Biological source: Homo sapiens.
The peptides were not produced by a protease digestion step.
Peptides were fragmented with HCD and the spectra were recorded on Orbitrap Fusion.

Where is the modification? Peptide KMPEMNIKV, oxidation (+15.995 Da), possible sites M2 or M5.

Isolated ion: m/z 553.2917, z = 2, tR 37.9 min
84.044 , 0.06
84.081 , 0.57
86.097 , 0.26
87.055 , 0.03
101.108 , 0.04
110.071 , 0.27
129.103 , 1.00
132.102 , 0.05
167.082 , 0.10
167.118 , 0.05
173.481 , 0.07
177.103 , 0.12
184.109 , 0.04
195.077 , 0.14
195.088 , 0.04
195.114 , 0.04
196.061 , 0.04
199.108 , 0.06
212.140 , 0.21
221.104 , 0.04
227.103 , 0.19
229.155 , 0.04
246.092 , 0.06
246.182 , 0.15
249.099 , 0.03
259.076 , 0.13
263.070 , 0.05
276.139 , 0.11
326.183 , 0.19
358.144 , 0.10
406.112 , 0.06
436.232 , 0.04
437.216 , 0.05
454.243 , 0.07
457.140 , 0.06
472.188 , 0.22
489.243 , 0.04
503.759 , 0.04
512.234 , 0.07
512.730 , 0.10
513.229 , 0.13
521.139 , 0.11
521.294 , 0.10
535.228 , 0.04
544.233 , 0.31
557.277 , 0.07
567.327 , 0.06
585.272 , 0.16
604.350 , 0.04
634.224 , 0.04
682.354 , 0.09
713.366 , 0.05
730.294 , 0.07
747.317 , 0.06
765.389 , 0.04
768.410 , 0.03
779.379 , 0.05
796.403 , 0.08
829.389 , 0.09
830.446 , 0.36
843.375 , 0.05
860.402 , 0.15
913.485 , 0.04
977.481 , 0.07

The observation of b2 at 276.139, y5 at 604.350 and y7 at 830.446 is consistent with M2 and inconsistent with M5. The modification is on M2: KM(+15.99)PEMNIKV.

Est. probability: 99%
Fragment annotation: 84.044 [imm(E-18)]; 84.081 [imm(K-17)]; 86.097 [imm(L/I)]; 87.055 [imm(N)]; 101.108 [a1]; 212.140 [b2-64]; 229.155 [y2-17]; 246.182 [y2]; 276.139 [b2]; 489.243 [y8^2]; 521.294 [prec-64^2]; 604.350 [y5]; 730.294 [b6-17]; 747.317 [b6]; 796.403 [b7-64]; 830.446 [y7]; 843.375 [b7-17]; 860.402 [b7]; 913.485 [y8-64]; 977.481 [y8]